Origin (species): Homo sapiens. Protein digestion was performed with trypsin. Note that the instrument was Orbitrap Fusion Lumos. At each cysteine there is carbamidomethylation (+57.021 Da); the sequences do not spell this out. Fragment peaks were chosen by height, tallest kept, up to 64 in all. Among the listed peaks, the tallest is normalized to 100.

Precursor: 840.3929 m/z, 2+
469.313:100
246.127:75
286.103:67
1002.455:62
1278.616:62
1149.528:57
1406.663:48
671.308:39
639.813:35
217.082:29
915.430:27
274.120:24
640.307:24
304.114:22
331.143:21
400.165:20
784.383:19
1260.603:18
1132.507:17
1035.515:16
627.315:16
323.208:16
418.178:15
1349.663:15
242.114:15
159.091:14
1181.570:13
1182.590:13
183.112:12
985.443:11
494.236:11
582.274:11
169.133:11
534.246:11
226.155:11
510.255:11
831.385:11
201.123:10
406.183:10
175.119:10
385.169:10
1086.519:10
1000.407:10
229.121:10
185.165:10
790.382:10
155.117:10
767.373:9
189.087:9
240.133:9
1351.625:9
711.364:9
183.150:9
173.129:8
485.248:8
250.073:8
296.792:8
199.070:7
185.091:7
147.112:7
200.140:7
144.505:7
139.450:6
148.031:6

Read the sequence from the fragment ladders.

The precursor ion (m/z 840.3929, charge 2+) has a neutral mass of 1678.771 Da.

We read the y series from the C-terminus, starting from water plus a proton (19.018):
y1 175.119: +156.101 = R
y3 406.183: +231.064 = a gap that may be A + C(+57.02) (this step gives no order)
y4 534.246: +128.063 = Q
y5 671.308: +137.062 = H
y6 784.383: +113.075 = L/I
y7 915.430: +131.047 = M
y8 1002.455: +87.025 = S
y9 1149.528: +147.073 = F
y11 1349.663: +200.135 = a gap that may be L/I + S, or T + V (this step gives no order)
Delta mass, final y ion to intact peptide (MH+): 330.12 = residues not identified by this step

b ladder from the N-terminus, baseline proton = 1.007:
b2 274.120: +273.113 = a gap that may be C(+57.02) + L/I, or S + W (this step gives no order)
b3 331.143: +57.023 = G
b4 418.178: +87.035 = S

Joining the ladders at b 418.178 and y 1149.528: 113.08 = L/I

Partial sequence: [273.113 Da]GSLFSMLHQ[231.064 Da]R. Mass does not tell L from I, so L stands for either.

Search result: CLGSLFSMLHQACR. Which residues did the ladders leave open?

- C[+57.0215]L: calculated 273.115, observed 273.113
- AC[+57.0215]: calculated 231.068, observed 231.064
Total: 1678.774 Da calculated, 1678.771 Da from the precursor.

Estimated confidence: firm
Fragment matches:
- internal SL-CO, 173.13
- y1, 175.12
- internal SL-H2O, 183.11
- internal SL, 201.12
- a2, 246.13
- b2, 274.12
- b3, 331.14
- b4-H2O, 400.17
- y3, 406.18
- b4, 418.18
- y4, 534.25
- y5, 671.31
- y6-NH3, 767.37
- y6, 784.38
- p-H2O²⁺, 831.39
- y7, 915.43
- y8-NH3, 985.44
- y8, 1002.46
- y9-NH3, 1132.51
- y9, 1149.53
- y11, 1349.66
- y12, 1406.66